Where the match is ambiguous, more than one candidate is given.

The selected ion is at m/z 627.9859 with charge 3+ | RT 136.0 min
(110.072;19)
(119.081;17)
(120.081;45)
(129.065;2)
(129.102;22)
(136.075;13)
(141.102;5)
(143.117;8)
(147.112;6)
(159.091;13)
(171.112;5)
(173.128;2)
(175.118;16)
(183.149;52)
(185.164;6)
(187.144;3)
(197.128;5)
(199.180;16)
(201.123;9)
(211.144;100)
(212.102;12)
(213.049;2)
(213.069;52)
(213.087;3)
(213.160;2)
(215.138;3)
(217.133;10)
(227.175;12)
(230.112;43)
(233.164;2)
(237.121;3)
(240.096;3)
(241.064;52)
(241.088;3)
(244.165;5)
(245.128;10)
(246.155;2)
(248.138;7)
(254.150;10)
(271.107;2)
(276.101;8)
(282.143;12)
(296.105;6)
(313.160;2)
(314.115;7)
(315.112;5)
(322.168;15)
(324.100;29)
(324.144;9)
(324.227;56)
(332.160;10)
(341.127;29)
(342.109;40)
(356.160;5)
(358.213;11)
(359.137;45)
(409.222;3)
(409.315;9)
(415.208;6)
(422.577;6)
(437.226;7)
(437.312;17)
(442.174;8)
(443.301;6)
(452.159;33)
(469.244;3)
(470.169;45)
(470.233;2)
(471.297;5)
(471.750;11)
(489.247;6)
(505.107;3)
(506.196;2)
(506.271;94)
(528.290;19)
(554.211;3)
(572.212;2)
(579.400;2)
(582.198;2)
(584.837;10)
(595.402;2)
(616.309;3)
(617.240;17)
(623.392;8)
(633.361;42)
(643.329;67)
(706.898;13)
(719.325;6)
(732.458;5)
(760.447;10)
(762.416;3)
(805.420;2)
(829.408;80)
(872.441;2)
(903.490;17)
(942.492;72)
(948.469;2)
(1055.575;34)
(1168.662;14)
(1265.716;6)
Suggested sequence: C(cam)PTQ(-nh3)FPLILWHPYAR (likely, 70%)
Peak assignments: 110.072 is immonium H, 120.081 is immonium F, 136.075 is immonium Y, 159.091 is immonium W, 175.118 is y1, 183.149 is int(PL-CO), 199.180 is int(LI-CO), 211.144 is int(PL), 213.087 is int(TQ(-nh3)), 227.175 is int(LI), 245.128 is y4-NH3 2+, 246.155 is y2, 322.168 is y5 2+, 324.144 is int(WH), 324.227 is int(PLI), 332.160 is int(PYA), 341.127 is b3-H2O, 356.160 is int(Q(-nh3)FP), 358.213 is int(FPL), 359.137 is b3, 409.222 is y3, 415.208 is y6 2+, 437.226 is int(LWH), 437.312 is int(PLIL), 442.174 is a4, 452.159 is b4-H2O, 469.244 is int(Q(-nh3)FPL), 470.169 is b4, 471.297 is int(FPLI), 471.750 is y7 2+, 489.247 is y4-NH3, 506.271 is y4, 528.290 is y8 2+, 584.837 is y9 2+, 617.240 is b5, 623.392 is int(PLILW), 633.361 is y10 2+, 643.329 is y5, 706.898 is y11 2+, 760.447 is int(PLILWH), 762.416 is y12 2+, 829.408 is y6, 942.492 is y7, 1055.575 is y8, 1168.662 is y9, 1265.716 is y10

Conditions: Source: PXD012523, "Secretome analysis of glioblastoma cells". The biological material was derived from Homo sapiens. Recorded for this sample: strain: LN308 glioblastoma cell line; material: conditioned medium (secretome); medium: serum-free DMEM; extract: ethanol-precipitated proteins, tryptic digest. Proteins were proteolysed with trypsin. MS2 spectra: HCD, acquired on Q Exactive.